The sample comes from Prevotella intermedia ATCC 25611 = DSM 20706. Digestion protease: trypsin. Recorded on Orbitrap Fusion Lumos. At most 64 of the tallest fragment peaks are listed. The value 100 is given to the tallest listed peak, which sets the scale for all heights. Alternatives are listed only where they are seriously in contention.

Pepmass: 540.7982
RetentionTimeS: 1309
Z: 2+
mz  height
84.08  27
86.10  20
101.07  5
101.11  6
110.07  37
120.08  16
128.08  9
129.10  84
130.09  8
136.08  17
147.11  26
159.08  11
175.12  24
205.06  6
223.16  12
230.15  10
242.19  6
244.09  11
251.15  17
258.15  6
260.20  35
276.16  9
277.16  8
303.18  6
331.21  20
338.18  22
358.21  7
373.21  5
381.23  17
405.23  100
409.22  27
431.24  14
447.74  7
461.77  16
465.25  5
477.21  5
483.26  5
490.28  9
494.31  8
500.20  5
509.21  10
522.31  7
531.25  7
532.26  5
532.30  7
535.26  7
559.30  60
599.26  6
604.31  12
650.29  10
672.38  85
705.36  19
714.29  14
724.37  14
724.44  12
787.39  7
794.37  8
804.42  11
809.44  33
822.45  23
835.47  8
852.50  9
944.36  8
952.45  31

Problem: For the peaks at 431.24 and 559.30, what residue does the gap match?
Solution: A residue mass of 128.06, that of glutamine (Q), matches the observed gap of 128.06.

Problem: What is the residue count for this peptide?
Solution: It contains 9 residues.

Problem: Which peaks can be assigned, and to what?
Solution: 86.10 imm L/I | 101.07 imm Q | 110.07 imm H | 159.08 b2 | 175.12 y1 | 223.16 int LH-28 | 251.15 int LH | 303.18 y2 | 381.23 a4 | 405.23 y6^2+ | 409.22 b4 | 431.24 y3 | 461.77 y7^2+ | 490.28 y8^2+ | 494.31 a5 | 522.31 b5 | 559.30 y4 | 672.38 y5 | 809.44 y6

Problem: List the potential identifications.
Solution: TGLHLQQQR (prob. 99%)
Probable second peptide in the scan: TKQHLVDIK (2+, m/z 541.32): 147.11 y1 | 230.15 b2 | 260.20 y2 | 358.21 b3 | 724.44 y6 | 822.45 b7 | 852.50 y7